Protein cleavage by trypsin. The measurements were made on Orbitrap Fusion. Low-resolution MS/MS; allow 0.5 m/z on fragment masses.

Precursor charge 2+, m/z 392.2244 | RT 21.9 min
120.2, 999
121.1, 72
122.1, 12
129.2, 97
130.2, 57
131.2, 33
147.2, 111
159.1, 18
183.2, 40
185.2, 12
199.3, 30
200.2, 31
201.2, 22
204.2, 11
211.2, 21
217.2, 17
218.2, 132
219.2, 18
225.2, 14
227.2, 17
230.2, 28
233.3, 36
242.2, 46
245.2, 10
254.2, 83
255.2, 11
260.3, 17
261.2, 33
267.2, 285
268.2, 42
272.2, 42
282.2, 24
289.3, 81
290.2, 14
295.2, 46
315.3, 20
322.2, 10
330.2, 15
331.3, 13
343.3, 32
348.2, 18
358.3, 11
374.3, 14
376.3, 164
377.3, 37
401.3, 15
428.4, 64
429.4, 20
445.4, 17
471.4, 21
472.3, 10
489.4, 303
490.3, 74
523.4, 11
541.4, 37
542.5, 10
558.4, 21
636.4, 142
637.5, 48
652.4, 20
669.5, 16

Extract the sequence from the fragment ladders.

From precursor m/z 392.2244 and charge 2+, the neutral mass comes to 782.434 Da.

y ladder, starting at 19.018 for water plus a proton, read from the C-terminus:
y1 147.2: +128.2 = K/Q
y2 218.2: +71.0 = A
y3 289.3: +71.1 = A
y4 376.3: +87.0 = S
y5 489.4: +113.1 = L/I
y6 636.4: +147.0 = F
Final y -> MH+: 147.0 = F

The peptide in the match is FFLSAAK, at 782.433 Da by calculation. These steps cannot tell L from I or K from Q.

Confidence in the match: 99%
Peak labels:
- y1-H2O, 129.2
- y1, 147.2
- y2-H2O, 200.2
- y2, 218.2
- a2, 267.2
- y3-NH3, 272.2
- y3, 289.3
- b2, 295.2
- y4, 376.3
- y4 isotope, 377.3
- y5-H2O, 471.4
- y5, 489.4
- y5 isotope, 490.3
- y6, 636.4